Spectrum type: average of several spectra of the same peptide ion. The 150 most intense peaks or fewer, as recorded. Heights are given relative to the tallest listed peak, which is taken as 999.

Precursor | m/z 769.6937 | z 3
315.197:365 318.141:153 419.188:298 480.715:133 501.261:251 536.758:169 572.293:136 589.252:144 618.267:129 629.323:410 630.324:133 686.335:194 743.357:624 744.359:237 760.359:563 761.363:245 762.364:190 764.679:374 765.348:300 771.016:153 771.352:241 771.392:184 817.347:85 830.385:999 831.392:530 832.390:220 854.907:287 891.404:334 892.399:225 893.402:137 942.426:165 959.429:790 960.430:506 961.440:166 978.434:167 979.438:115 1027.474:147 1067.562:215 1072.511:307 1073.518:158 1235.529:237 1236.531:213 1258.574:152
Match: M(ox)GITPIMMSAGELESGNAGEPAK
Est. probability: 99%
Modified residues: oxidation on M1
Elemental formula: C95H159N25O35S3
Organism: Zea mays
Stretches of unproven order: M1-I3, P5-I6, G11-E12, G19-E20, P21-K23
Assigned peaks:
y(3)	315.197
y(5)	501.261
y(6)	572.293
y(7)	686.335
y(8)	743.357
y(9)	830.385
y(10)	959.429
y(11)	1072.511
y(11) 2+	536.758
y(13)	1258.574
b(3)	318.141
b(4)	419.188
b(6)	629.323
b(7)	760.359
b(8)	891.404
b(9)	978.434
b(12)	1235.529
y(16)-H2O 2+	765.348
b(6) iso1	630.324
y(8) iso1	744.359
b(7) iso1	761.363
b(7) iso2	762.364
y(9) iso1	831.392
y(9) iso2	832.390
b(8) iso1	892.399
b(8) iso2	893.402
y(10) iso1	960.430
y(10) iso2	961.440
b(9) iso1	979.438
y(11) iso1	1073.518
b(12) iso1	1236.531

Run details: In terms of species, the sample is from Zea mays. Fragmentation used: CID.